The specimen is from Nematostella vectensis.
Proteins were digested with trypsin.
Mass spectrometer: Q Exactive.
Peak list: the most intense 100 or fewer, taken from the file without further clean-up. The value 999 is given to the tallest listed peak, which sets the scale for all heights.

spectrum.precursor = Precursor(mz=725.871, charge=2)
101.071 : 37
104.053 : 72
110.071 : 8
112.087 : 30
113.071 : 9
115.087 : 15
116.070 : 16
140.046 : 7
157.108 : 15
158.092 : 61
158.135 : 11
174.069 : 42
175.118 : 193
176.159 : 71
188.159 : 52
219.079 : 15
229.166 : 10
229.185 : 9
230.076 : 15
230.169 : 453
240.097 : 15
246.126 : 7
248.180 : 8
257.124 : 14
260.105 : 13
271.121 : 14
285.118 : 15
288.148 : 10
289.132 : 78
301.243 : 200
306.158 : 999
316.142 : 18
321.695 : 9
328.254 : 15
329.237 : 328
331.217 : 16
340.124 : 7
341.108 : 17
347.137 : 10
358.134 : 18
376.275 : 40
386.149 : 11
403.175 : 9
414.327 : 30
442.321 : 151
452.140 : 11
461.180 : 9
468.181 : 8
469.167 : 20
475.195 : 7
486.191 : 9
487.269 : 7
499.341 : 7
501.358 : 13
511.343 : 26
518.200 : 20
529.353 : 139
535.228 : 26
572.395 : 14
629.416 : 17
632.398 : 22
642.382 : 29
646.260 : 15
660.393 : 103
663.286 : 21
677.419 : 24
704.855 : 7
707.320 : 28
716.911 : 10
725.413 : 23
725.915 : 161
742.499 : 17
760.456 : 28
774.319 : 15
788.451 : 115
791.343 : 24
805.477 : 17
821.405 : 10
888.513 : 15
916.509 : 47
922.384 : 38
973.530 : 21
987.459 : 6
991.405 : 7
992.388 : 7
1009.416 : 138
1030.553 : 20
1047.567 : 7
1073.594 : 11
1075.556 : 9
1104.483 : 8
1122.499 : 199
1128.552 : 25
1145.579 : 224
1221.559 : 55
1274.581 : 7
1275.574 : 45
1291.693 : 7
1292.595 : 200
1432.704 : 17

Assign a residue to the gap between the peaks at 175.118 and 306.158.
The peaks are 131.040 apart, matching methionine (M) with residue mass 131.040.

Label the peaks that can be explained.
175.118 (y1) | 306.158 (y2) | 535.228 (y5) | 663.286 (y6) | 791.343 (y7) | 922.384 (y8) | 1009.416 (y9) | 1122.499 (y10) | 329.237 (b1) | 442.321 (b2) | 529.353 (b3) | 660.393 (b4) | 788.451 (b5) | 916.509 (b6) | 973.530 (b7) | 1030.553 (b8) | 1145.579 (b9) | 157.108 (y1-18) | 158.092 (y1-17) | 288.148 (y2-18) | 289.132 (y2-17) | 403.175 (y3-18) | 461.180 (y4-17) | 518.200 (y5-17) | 646.260 (y6-17) | 774.319 (y7-17) | 991.405 (y9-18) | 992.388 (y9-17) | 1104.483 (y10-18) | 511.343 (b3-18) | 642.382 (b4-18) | 1128.552 (b9-17) | 301.243 (a1) | 414.327 (a2) | 501.358 (a3) | 632.398 (a4) | 760.456 (a5) | 888.513 (a6) | 219.079 (internal SM) | 230.076 (internal GGD) | 257.124 (internal QQ) | 260.105 (internal MQ) | 347.137 (internal SMQ) | 358.134 (internal QGGD) | 475.195 (internal SMQQ) | 101.071 (imm. Q) | 104.053 (imm. M) | 112.087 (imm. R-17) | 230.169 (whole tag)

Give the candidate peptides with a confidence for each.
[TMT6plex]-VISMQQGGDMR (almost certain, 99%)

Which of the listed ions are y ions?
y1, y2, y5, y6, y7, y8, y9 and y10.

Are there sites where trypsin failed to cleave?
No site was missed.

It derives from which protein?
Mitochondrial creatine kinase (NEMVEDRAFT_v1g88035, A7RNR3), residues 269 to 279.

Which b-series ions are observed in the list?
b1, b2, b3, b4, b5, b6, b7, b8 and b9.